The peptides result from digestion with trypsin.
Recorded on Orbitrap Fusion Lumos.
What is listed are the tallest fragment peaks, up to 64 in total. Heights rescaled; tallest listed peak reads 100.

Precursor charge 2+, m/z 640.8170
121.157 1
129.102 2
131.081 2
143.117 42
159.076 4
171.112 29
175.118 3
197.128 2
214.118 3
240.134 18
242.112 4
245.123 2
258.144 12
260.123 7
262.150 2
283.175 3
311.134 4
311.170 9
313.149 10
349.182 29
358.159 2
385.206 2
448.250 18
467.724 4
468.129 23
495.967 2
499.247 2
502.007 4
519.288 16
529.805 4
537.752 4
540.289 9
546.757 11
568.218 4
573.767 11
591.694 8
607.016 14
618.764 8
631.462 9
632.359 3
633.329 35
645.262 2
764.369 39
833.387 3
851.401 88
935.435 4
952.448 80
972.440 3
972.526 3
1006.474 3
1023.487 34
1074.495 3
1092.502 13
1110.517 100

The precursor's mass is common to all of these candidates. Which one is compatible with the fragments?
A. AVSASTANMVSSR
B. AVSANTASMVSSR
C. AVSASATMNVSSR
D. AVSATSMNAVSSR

Candidate D. b and y ions matched: 11 for A, 10 for B, 10 for C and 14 for D.

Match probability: 99%
Annotation: 131.081 (int. SA-CO), 143.117 (a2), 159.076 (int. SA), 171.112 (b2), 175.118 (y1), 240.134 (b3-H2O), 242.112 (int. SAT-H2O), 245.123 (y2-NH3), 258.144 (b3), 260.123 (int. SAT), 262.150 (y2), 311.170 (b4-H2O), 349.182 (y3), 448.250 (y4), 467.724 (y9-H2O²⁺), 499.247 (b6-H2O), 519.288 (y5), 546.757 (y11-H2O²⁺), 633.329 (y6), 764.369 (y7), 833.387 (b9), 851.401 (y8), 952.448 (y9), 1023.487 (y10), 1092.502 (y11-H2O), 1110.517 (y11)